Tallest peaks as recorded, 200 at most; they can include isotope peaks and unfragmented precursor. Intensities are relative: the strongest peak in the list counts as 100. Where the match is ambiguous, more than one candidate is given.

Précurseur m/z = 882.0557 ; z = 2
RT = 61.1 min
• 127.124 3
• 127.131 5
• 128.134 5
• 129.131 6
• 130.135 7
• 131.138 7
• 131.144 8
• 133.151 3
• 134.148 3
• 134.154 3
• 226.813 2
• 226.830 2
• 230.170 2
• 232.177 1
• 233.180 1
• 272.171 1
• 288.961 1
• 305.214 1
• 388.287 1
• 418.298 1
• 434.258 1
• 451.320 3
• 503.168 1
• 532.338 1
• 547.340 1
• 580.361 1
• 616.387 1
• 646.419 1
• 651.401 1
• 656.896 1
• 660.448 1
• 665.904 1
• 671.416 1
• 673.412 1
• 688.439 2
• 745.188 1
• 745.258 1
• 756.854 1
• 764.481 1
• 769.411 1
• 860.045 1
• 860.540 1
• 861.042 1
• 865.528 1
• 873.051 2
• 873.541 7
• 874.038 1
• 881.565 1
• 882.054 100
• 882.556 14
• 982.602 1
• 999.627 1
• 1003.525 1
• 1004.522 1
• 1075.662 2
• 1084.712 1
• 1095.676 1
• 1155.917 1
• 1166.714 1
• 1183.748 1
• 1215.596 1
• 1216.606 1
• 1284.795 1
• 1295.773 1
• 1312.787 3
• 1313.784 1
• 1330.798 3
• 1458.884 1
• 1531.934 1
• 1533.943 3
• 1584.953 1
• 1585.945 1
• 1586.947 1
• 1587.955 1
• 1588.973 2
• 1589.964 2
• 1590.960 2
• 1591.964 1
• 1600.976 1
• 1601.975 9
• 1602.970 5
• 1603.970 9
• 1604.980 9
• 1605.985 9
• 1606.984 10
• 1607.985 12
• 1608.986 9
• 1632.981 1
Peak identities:
- y1, 451.320
- y2, 580.361
- y3, 651.401
- y4, 764.481
- y5, 865.528
- y7, 1075.662
- y8 2+, 616.387
- y9 2+, 673.412
- b1, 418.298
- b2, 532.338
- b3, 688.439
- b6, 999.627
- b8, 1183.748
- b9, 1312.787
- b9 2+, 656.896
- b3-NH3, 671.416
- b6-NH3, 982.602
- b7-NH3, 1095.676
- b8-NH3, 1166.714
- b9-NH3, 1295.773
- a3, 660.448
- a9, 1284.795
- prec-H2O 2+, 873.051
- prec-NH3 2+, 873.541
- prec 2+, 882.054
- cleaved tag, 305.214
- reporter, 127.124
- reporter, 127.131
- reporter, 128.134
- reporter, 129.131
- reporter, 130.135
- reporter, 131.138
- reporter, 131.144
- reporter, 133.151
- reporter, 134.148
- reporter, 134.154
- prec-NH3 2+ iso1, 874.038
- prec 2+ iso1, 882.556
- b9 iso1, 1313.784
Plausible peptides:
1. (tmtpro)-LNRPLTLAEK(tmtpro): 0.99
PTMs: a TMTpro tag on the N-terminus and a TMTpro tag on K10 | Elemental formula: C67[13C]14H141N17[15N]4O21 | Calculated mass: 1762.0962 Da | Bond coverage: 8 of 9 | Protein: Aconitate hydratase A (leuC, Q6MJJ3) | Measured neutral mass: 1762.097 Da | Order not shown by the fragments: P4-L5

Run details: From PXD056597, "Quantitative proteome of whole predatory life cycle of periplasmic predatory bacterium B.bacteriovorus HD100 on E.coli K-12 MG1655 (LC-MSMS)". The sample was taken from Bdellovibrio bacteriovorus HD100. Conditions of this sample: strain: HD100 and K-12 MG1655; material: cell pellet; genotype: wild type; medium: Ca/HEPES buffer. Proteolysis: trypsin. MS/MS acquired on Orbitrap Fusion Lumos.